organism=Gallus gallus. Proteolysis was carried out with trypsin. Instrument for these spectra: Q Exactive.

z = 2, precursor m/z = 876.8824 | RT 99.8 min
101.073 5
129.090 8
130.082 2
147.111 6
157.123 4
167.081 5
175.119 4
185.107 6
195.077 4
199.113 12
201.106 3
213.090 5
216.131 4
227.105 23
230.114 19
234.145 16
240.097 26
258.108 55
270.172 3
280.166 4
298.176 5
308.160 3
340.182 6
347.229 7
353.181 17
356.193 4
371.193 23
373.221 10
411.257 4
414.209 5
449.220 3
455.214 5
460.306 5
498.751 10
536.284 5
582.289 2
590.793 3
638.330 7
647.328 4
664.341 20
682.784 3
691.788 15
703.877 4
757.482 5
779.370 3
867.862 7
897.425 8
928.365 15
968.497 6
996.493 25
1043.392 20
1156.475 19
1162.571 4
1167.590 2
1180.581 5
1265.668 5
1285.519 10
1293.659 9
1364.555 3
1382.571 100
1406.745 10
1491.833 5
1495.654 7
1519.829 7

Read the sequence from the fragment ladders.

For the precursor at m/z 876.8824 in charge state 2+, the neutral mass is 1751.750 Da.

Start at 19.018 (water plus a proton) and follow the y series from the C-terminus:
y1 175.119: +156.101 = R
y3 373.221: +198.102 = a gap that may be P + T (this step gives no order)
y4 536.284: +163.063 = Y
y5 664.341: +128.057 = Q
y6 779.370: +115.029 = D
y7 928.365: +148.995 = C(+45.99)
y8 1043.392: +115.027 = D
y9 1156.475: +113.083 = L/I
y10 1285.519: +129.044 = E
y11 1382.571: +97.052 = P
y12 1495.654: +113.083 = L/I
Last y ion to whole peptide (MH+): 257.10 = a gap that may be A + W, or E + Q (this step gives no order)

b series (read from the N-terminus; start 1.007, a proton):
b2 258.108: +257.101 = a gap that may be A + W, or E + Q (this step gives no order)
b3 371.193: +113.085 = L/I

Putting the steps together: [257.101]LPELDC(mmts)DQY[198.102]R. This is not a full sequence. Each L may be isoleucine.

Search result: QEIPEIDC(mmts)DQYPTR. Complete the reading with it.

The gap of 257.101 is QE, calculated 257.101.
The gap of 198.102 is PT, calculated 198.100.
The whole peptide comes to 1751.749 Da, against 1751.750 measured.

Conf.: confident
Peak labels: 175.119: y1, 373.221: y3, 536.284: y4, 664.341: y5, 779.370: y6, 928.365: y7, 1043.392: y8, 1156.475: y9, 1285.519: y10, 1382.571: y11, 691.788: y11^2, 1495.654: y12, 258.108: b2, 371.193: b3, 356.193: y3-NH3, 1364.555: y11-H2O, 682.784: y11-H2O^2, 240.097: b2-H2O, 353.181: b3-H2O, 230.114: a2, 455.214: internal PEID
Likely also present: AGERPPSAMVPSILISK, charge 2, m/z 876.99; its peaks: 147.111: y1, 234.145: y2, 347.229: y3, 414.209: b4, 757.482: y7, 897.425: b9, 996.493: b10, 1180.581: b12, 1293.659: b13, 1406.745: b14, 1519.829: b15